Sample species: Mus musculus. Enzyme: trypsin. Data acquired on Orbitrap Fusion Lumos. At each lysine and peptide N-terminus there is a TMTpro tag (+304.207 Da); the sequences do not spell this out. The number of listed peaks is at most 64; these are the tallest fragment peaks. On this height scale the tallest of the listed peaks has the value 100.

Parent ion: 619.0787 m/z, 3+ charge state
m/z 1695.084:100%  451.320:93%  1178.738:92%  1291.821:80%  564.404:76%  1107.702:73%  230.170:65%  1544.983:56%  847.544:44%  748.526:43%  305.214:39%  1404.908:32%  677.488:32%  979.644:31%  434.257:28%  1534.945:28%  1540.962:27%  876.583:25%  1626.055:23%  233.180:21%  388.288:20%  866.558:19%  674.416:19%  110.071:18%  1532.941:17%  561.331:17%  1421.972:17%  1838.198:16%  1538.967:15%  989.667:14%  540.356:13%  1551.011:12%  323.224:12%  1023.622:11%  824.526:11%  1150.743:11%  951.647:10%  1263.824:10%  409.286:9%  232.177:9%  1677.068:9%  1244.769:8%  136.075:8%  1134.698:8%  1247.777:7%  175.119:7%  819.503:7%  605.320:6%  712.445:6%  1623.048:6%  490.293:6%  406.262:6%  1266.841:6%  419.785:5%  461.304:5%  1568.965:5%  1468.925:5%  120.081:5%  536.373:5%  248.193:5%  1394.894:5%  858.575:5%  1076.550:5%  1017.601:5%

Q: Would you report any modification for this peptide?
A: The answer is no.

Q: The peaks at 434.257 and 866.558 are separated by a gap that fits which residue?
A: Gap 432.301: lysine (K) with a TMTpro tag, residue mass 432.302.

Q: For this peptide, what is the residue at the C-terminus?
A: Lysine, written K.

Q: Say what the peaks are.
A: {"451.320": "y1", "564.404": "y2", "677.488": "y3", "748.526": "y4", "876.583": "y5", "989.667": "y6", "1421.972": "y7", "434.257": "b1", "866.558": "b2", "979.644": "b3", "1107.702": "b4", "1178.738": "b5", "1291.821": "b6", "1404.908": "b7", "406.262": "a1", "951.647": "a3", "1150.743": "a5", "1263.824": "a6", "305.214": "intact tag"}

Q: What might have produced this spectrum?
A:
  EKLQAILK 99%

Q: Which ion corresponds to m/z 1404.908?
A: The peak at m/z 1404.908 comes from b7, that is, the first 7 residues (EKLQAIL), charge 1+.

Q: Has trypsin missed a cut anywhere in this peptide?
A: Cleavage did not occur after K2; the total is 1.